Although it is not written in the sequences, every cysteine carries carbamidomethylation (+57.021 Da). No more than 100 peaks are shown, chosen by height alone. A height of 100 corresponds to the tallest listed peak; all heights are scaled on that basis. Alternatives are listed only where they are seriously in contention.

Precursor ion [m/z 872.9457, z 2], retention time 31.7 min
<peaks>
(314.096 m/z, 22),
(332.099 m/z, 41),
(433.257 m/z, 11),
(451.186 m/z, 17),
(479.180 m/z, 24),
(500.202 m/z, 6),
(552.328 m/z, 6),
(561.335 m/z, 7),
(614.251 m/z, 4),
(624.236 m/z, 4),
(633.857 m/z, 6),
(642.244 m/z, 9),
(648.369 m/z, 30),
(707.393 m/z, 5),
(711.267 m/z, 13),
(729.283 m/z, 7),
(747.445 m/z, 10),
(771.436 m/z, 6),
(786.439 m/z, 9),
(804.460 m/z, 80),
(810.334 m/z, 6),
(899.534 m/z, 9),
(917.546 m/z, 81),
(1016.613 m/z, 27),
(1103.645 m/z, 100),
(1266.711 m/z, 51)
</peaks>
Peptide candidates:
1. DTDFYSVLGVSKNATK [firm]
Calculated monoisotopic mass: 1743.8679 Da; Share of listed intensity explained: 88%; Cleavages seen: 9 of 15
Explained peaks: y11 (1103.645), y9 (917.546), y8 (804.460), y12 (1266.711), y6 (648.369), y10 (1016.613), b4 (479.180), b3-H2O (314.096), a4 (451.186), b6-H2O (711.267), y7 (747.445), y9-H2O (899.534), b5 (642.244), y5 (561.335), b6 (729.283), b7-H2O (810.334), y12(2+) (633.857), y11(2+) (552.328), y13(2+) (707.393), a5 (614.251), b5-H2O (624.236)

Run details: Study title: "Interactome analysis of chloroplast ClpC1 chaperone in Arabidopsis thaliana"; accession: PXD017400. Sample from Arabidopsis thaliana. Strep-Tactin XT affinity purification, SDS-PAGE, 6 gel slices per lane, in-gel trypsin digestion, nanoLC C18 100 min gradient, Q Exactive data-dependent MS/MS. Proteolysis was carried out with trypsin. Spectra from Q Exactive.